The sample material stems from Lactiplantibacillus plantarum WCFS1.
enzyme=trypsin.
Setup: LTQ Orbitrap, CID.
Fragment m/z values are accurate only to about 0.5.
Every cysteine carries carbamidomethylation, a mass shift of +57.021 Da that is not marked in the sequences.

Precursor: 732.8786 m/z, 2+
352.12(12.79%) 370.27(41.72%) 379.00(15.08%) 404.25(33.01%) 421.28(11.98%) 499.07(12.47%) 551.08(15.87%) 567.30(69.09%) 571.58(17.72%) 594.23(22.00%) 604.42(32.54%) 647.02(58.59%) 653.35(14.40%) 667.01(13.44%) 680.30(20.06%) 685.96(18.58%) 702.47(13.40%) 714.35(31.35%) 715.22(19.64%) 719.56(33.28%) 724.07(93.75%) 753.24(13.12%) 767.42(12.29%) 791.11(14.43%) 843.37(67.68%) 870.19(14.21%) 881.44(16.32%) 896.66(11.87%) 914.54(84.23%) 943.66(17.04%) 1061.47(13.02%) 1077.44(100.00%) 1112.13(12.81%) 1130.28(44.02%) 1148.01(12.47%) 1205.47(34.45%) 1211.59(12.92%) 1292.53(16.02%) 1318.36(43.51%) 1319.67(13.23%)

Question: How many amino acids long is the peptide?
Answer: The peptide is 13 residues long.

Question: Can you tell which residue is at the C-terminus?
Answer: K (lysine).

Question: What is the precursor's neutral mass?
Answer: In daltons, 1463.743, from (m/z − 1.00728) × 2.

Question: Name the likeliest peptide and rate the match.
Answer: {"TASQYAYLYSGIK": "99%"}

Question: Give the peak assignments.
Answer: y4 404.25 | y5 567.30 | y6 680.30 | y7 843.37 | y8 914.54 | y9 1077.44 | y11 1292.53 | y11²⁺ 647.02 | b5 551.08 | b9 1061.47 | b12 1318.36 | b8-NH3 881.44 | a6 or y10-H2O²⁺ 594.23 | y10 or b11 1205.47 | parent-H2O²⁺ 724.07

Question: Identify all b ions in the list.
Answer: b5, b9 and b12.